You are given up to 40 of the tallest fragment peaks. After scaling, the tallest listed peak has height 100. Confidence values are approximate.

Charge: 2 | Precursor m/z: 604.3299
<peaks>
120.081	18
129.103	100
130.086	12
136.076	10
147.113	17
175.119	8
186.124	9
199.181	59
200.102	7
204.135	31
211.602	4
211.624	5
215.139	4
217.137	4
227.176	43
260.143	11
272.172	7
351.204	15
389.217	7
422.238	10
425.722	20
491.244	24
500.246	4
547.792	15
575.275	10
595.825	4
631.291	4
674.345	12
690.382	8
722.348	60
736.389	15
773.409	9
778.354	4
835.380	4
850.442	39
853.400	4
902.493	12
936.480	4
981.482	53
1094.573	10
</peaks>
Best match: ILMKGNEAFGK (prob. 0.99)
Modified residues: none | Elemental formula: C54H90N14O15S | Matched intensity: 79% | Bonds covered: 9 of 10 | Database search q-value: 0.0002 | From protein: Ferredoxin/flavodoxin oxidoreductase,alpha subunit (CD630_01160, Q18CK8) | Taxon: Clostridioides difficile
Labelled peaks: 147.113 y1+, 204.135 y2+, 351.204 y3+, 422.238 y4+, 722.348 y7+, 850.442 y8+, 425.722 y8++, 981.482 y9+, 491.244 y9++, 1094.573 y10+, 547.792 y10++, 227.176 b2+, 272.172 b5++, 129.103 y1-H2O+, 130.086 y1-NH3+, 186.124 y2-H2O+, 199.181 a2+, 260.143 internal MK, 120.081 Imm-F

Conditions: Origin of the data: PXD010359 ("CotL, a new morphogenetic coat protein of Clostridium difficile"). The sample analysed here came from Clostridioides difficile 630. Peptides were generated by digestion with trypsin. Setup: Q Exactive HF, HCD.